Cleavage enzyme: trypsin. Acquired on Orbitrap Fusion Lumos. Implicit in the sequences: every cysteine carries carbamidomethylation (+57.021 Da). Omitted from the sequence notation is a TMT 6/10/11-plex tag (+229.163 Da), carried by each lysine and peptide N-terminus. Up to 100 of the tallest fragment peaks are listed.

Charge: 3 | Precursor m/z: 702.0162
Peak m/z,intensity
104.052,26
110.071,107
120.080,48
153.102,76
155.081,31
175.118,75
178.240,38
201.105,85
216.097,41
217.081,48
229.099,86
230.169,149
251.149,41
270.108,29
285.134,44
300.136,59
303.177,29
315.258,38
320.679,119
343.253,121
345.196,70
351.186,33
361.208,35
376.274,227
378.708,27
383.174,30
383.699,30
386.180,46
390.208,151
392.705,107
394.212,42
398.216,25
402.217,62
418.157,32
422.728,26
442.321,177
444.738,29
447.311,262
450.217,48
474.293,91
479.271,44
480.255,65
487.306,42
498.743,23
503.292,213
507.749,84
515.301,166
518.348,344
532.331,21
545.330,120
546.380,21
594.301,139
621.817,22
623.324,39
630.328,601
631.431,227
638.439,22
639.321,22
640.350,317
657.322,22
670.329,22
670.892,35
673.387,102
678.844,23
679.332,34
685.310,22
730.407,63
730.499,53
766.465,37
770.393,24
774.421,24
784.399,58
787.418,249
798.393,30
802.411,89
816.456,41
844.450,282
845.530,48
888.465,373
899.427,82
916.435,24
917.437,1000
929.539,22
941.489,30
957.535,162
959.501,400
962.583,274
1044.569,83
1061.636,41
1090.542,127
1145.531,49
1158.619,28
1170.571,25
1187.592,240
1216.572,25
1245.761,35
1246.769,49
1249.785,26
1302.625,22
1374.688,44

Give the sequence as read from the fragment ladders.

Precursor m/z 702.0162 at 3+ works out to 2103.027 Da neutral mass.

y series, C-terminal residue first, counted from water plus a proton (19.018):
y1 175.118: +156.100 = R
y2 303.177: +128.059 = Q
y3 390.208: +87.031 = S
y4 503.292: +113.084 = L/I
y5 640.350: +137.058 = H
y6 787.418: +147.068 = F
y7 888.465: +101.047 = T
y8 959.501: +71.036 = A
y9 1090.542: +131.041 = M
y10 1187.592: +97.050 = P
y11 1302.625: +115.033 = D
Subtract the last y ion from the whole peptide (MH+): 801.41 = an open gap

From the N-terminus, the b series, with one proton (1.007) as its origin:
b1 345.196: +344.189 = D with the terminal +229.16
b2 402.217: +57.021 = G
b3 515.301: +113.084 = L/I
b4 630.328: +115.027 = D
b6 802.411: +172.083 = a gap that could be A + T
b7 917.437: +115.026 = D
b9 1145.531: +228.094 = a gap that could be D + L/I, or E + V, or M + P, or N + N
b10 1216.572: +71.041 = A

The steps fix DGLD[gap 172.083]DPMATFHLSQR, where a mass stands for residues that they leave open. Mass does not tell L from I, so L stands for either.

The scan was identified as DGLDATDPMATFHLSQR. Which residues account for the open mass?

AT weighs 172.085, for the gap of 172.083.
Total: 2103.026 Da calculated, 2103.027 Da from the precursor.

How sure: near certain, 99%
What each peak is:
immonium M: 104.052
immonium H: 110.071
immonium F: 120.080
y1: 175.118
internal PM-CO: 201.105
internal SQ: 216.097
internal TD: 217.081
internal PM: 229.099
tag ion: 230.169
internal HL: 251.149
internal FH: 285.134
internal PMA: 300.136
y2: 303.177
y5++: 320.679
b1: 345.196
internal TFH: 386.180
y3: 390.208
y6++: 394.212
internal FHL: 398.216
b2: 402.217
y7++: 444.738
y8++: 480.255
a3: 487.306
y4: 503.292
b3: 515.301
y10++: 594.301
y5-NH3: 623.324
b4: 630.328
y5: 640.350
internal PMATFH: 685.310
y6-NH3: 770.393
a6: 774.421
b6-H2O: 784.399
y6: 787.418
b6: 802.411
y7: 888.465
b7-H2O: 899.427
b7: 917.437
y8-H2O: 941.489
y8: 959.501
y9: 1090.542
b9: 1145.531
y10-NH3: 1170.571
y10: 1187.592
b10: 1216.572
y11: 1302.625
Likely co-fragmented peptide: LVPVGYGIK, 2+, precursor 702.46. Ions: y1 376.274, b2 442.321, y3 546.380, b4 638.439, y5 766.465, y7 962.583